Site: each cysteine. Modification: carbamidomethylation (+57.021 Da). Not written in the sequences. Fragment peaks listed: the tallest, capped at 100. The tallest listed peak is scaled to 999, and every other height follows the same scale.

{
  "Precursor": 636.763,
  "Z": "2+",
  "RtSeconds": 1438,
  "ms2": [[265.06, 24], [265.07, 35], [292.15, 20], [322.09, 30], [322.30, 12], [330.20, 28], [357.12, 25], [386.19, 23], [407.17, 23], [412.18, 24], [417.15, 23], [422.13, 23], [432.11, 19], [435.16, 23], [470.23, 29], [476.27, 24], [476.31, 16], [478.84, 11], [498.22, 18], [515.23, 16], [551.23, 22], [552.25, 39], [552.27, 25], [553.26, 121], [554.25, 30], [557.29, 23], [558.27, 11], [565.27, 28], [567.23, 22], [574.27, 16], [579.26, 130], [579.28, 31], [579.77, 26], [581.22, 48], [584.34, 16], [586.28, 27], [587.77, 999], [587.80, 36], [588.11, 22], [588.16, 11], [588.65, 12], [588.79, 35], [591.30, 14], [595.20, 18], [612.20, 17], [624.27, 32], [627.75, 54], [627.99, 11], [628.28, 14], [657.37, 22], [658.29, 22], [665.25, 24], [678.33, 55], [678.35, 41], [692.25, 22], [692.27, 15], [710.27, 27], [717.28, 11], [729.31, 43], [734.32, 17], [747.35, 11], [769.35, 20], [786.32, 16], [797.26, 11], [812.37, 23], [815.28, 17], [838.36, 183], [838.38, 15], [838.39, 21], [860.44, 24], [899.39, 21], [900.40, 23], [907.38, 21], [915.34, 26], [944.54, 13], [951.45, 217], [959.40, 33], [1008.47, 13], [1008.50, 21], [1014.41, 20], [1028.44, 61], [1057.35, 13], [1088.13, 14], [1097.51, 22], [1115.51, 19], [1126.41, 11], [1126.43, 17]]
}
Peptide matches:
- S(ph)PGLCSDSLEK, very high
Calculated mass: 1271.5105 Da | Share of listed intensity explained: 54% | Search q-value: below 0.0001 | Protein match: Zinc finger protein 318 (ZNF318, Q5VUA4) | Location: 136-146 | Species: Homo sapiens | Neutral mass: 1271.511 Da
Peak identities: 587.77 = prec-H3PO4 2+, 951.45 = y8, 838.36 = y7, 553.26 = y10 2+, 1028.44 = b10-H3PO4, 678.33 = y6, 627.75 = prec-H2O 2+, 265.06 = b2, 476.27 = y4, 417.15 = b4-H2O, 407.17 = a4, 435.16 = b4, 899.39 = b9-H3PO4, 595.20 = b5, 574.27 = y5-NH3, 786.32 = b8-H3PO4, 591.30 = y5, 1008.47 = y9, 1126.41 = b10, 797.26 = b7

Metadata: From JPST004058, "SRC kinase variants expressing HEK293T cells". Derived from Homo sapiens. The sample: strain: HEK293T; material: cell lysate; extract: TiO2 phosphopeptide enrichment. Enzymatic digestion was performed using trypsin.